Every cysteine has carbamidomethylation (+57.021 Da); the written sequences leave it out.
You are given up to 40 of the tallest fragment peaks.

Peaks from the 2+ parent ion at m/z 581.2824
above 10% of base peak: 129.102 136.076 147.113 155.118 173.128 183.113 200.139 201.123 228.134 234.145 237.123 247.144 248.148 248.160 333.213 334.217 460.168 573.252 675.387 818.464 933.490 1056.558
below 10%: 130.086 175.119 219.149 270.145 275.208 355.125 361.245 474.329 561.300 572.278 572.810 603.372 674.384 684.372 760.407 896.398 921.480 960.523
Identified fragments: y1 +K (147.113) | y2 +K (275.208) | y5 +FFD (684.372) | y1-H2O (129.102) | y1-NH3 (130.086) | prec-H2O++ (572.278) | Imm-Y (136.076)
Hits:
* EGYQFFDKK (prob. 0.90)
PTMs: none
Precursor mass error: +0.0 ppm
Taxon: Sulfurospirillum multivorans
Neutral mass: 1160.550 Da
Residues the ladder does not order: E1-Q4, F5-D7
Probably mixed in: NIDSQELITK [z=2] - b2 (228.134) | y2 (248.160) | y3 (361.245) | y4 (474.329) | y5 (603.372) | y7 (818.464) | y8 (933.490)

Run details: Species listed for the study: Sulfurospirillum multivorans and Sulfurospirillum cavolei NBRC 109482. The sample: material: cells; extract: crude extract, short SDS gel cleanup. Proteins were digested with trypsin. Acquisition: HCD on Orbitrap Fusion.